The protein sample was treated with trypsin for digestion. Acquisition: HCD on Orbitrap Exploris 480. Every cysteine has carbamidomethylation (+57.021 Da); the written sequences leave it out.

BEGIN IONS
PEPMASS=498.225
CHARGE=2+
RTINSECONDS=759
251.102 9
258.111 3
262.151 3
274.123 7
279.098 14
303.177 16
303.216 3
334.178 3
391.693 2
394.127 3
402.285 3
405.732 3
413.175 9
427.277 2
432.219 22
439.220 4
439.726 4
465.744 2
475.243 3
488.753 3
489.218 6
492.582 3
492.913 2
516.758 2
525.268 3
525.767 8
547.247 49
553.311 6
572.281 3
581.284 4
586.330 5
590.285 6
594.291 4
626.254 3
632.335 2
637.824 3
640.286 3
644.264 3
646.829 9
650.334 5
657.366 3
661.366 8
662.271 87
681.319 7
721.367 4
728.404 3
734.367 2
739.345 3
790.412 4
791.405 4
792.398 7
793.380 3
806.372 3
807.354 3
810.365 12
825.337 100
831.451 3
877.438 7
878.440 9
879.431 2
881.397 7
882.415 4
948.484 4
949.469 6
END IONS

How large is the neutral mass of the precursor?
994.435 Da, calculated as (m/z − 1.00728) × 2.

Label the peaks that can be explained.
303.177 y3+ | 432.219 y4+ | 547.247 y5+ | 274.123 y5++ | 662.271 y6+ | 825.337 y7+ | 413.175 y7++ | 334.178 b3+ | 644.264 y6-H2O+ | 489.218 prec-H2O++ | 251.102 int YD-CO | 258.111 int EAG | 279.098 int YD | 394.127 int YDD

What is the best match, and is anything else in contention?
{"GLYDDEAGR": "99%"}

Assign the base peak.
The peak at m/z 825.337 comes from y7+, that is, the last 7 residues (YDDEAGR), charge 1+.

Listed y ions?
y3, y4, y5, y6 and y7.